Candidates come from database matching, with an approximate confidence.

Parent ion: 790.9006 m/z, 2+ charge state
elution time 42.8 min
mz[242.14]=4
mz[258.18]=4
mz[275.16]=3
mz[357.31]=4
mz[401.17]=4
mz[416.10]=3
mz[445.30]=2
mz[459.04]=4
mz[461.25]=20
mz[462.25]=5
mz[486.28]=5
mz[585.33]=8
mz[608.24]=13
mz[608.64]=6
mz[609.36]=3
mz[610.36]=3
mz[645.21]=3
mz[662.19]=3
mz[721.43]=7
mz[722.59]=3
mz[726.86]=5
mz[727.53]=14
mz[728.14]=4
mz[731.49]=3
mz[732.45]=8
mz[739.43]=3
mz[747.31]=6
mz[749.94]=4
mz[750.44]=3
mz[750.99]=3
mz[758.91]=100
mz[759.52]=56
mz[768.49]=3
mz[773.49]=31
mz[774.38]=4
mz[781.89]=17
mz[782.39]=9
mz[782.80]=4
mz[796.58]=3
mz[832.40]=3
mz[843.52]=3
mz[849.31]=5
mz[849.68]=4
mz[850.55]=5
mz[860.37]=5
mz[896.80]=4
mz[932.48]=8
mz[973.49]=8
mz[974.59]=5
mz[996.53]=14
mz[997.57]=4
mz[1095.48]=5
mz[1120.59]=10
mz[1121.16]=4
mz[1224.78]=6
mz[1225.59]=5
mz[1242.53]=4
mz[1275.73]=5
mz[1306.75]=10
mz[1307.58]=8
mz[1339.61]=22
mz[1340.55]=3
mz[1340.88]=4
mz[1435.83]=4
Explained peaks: 275.16 [y2 +QK] | 461.25 [y4 +SV] | 608.24 [y5 +M(+15.99)] | 721.43 [y6 +I] | 996.53 [y8 +M(+15.99)Q] | 1095.48 [y9 +V] | 1339.61 [y11 +DE] | 242.14 [b2 +LK] | 486.28 [b4 +DE] | 585.33 [b5 +V] | 732.45 [b6 +M(+15.99)] | 860.37 [b7 +Q] | 973.49 [b8 +I] | 1120.59 [b9 +M(+15.99)] | 1306.75 [b11 +SV] | 258.18 [y2-NH3] | 843.52 [b7-NH3] | 781.89 [precursor-H2O^2] | 462.25 [y4 isotope] | 722.59 [y6 isotope] | 974.59 [b8 isotope] | 997.57 [y8 isotope] | 1307.58 [b11 isotope] | 1340.55 [y11 isotope]
Best candidate: LKDEVM(+15.99)QIM(+15.99)SVQK
Certainty: 0.99
Mods: oxidation on M6 and oxidation on M9
Mass error: -5.3 ppm
Intensity explained: 35%
Bond coverage: 8 of 12
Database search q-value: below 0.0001
Protein match: Small ribosomal subunit protein uS5 (AB1Y20_004069, A0AB34J8R8)
Protein positions: 90-102
Protein's organism: Prymnesium parvum

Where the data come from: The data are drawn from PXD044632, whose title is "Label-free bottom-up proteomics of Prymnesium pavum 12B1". The sample analysed here came from Prymnesium parvum. Experimental condition: strain: 12B1; material: lyophilized cell pellet; extract: tryptic peptides (urea/SDS lysate). Enzymatic digestion was performed using trypsin. For these measurements the instrument was Orbitrap Fusion and fragmentation was done by CID. Fragment m/z values are accurate only to about 0.5.